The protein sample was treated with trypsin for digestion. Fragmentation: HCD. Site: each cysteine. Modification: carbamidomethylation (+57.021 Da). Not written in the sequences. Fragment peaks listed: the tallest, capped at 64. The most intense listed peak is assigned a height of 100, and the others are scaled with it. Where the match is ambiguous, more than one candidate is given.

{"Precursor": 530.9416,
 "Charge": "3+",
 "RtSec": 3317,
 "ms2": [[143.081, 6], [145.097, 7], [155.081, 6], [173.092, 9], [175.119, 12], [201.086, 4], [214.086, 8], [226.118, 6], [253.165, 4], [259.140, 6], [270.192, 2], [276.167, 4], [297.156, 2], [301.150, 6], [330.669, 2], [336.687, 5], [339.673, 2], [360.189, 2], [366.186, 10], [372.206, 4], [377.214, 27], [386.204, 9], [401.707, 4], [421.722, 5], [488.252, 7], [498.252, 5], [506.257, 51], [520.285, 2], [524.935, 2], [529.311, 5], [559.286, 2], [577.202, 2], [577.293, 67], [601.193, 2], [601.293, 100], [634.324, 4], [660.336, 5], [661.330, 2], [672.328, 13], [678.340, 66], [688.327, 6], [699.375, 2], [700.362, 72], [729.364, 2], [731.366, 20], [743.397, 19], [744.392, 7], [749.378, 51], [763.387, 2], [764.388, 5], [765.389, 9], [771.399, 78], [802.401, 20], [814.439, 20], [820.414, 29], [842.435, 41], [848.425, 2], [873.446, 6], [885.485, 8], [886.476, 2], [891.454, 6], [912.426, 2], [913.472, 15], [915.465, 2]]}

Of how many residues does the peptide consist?
It has 15 residues.

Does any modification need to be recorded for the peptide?
Modifications to report: none.

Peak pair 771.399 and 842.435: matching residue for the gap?
Gap: 71.036 | Match: alanine (A) | Residue mass: 71.037

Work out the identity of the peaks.
175.119,y1
276.167,y2
377.214,y3
506.257,y4
577.293,y5
678.340,y6
339.673,y6++
749.378,y7
820.414,y8
891.454,y9
270.192,b2
601.293,b5
301.150,b5++
700.362,b6
771.399,b7
386.204,b7++
842.435,b8
421.722,b8++
913.472,b9
259.140,y2-NH3
360.189,y3-NH3
559.286,y5-H2O
660.336,y6-H2O
330.669,y6-H2O++
731.366,y7-H2O
366.186,y7-H2O++
802.401,y8-H2O
401.707,y8-H2O++
873.446,y9-H2O
253.165,b2-NH3
814.439,a8
524.935,p-H2O+++
143.081,int(AA)
145.097,int(AT-CO)
155.081,int(AT-H2O)
173.092,int(AT)
201.086,int(AE)

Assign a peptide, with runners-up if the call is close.
#1 IRDTDVAAATAETTR (99%)

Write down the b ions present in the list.
b2, b5, b6, b7, b8 and b9.